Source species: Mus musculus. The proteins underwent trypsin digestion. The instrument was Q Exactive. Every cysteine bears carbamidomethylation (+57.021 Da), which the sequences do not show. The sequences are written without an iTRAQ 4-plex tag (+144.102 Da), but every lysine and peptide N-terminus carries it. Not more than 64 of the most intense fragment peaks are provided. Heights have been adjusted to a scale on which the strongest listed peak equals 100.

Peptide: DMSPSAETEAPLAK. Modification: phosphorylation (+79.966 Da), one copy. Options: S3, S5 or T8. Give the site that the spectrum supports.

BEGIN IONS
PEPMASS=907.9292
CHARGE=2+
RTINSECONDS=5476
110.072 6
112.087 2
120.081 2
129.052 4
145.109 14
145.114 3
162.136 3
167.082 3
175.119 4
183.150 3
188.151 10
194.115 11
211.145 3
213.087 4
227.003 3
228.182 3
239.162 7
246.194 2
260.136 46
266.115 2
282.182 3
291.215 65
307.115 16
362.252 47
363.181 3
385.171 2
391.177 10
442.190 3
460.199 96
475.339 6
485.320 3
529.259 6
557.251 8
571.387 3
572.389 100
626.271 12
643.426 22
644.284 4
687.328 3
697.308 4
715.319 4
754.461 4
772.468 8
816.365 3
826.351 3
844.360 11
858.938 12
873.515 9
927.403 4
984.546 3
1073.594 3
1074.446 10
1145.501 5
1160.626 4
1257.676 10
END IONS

A modification at S3 accounts for y(10) at 1160.626 and y(11) at 1257.676, whereas one at S5 does not. Placement on S3 fits y(7) at 873.515, y(10) at 1160.626 and y(11) at 1257.676; placement on T8 does not. The modification sits at S3, so the peptide is DMS[Phospho]PSAETEAPLAK.

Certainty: 99%
Peak labels:
m/z 145.109: intact tag
m/z 183.150: internal-PL-CO
m/z 211.145: internal-PL
m/z 260.136: b(1)
m/z 282.182: internal-APL
m/z 291.215: y(1)
m/z 362.252: y(2)
m/z 363.181: a(2)
m/z 385.171: internal-PSAE
m/z 391.177: b(2)
m/z 460.199: b(3)-H3PO4
m/z 475.339: y(3)
m/z 557.251: b(4)-H3PO4
m/z 572.389: y(4)
m/z 643.426: y(5)
m/z 644.284: b(5)-H3PO4
m/z 715.319: b(6)-H3PO4
m/z 754.461: y(6)-H2O
m/z 772.468: y(6)
m/z 844.360: b(7)-H3PO4
m/z 858.938: prec-H3PO4^2
m/z 873.515: y(7)
m/z 984.546: y(8)-H2O
m/z 1073.594: y(9)
m/z 1074.446: b(9)-H3PO4
m/z 1160.626: y(10)
m/z 1257.676: y(11)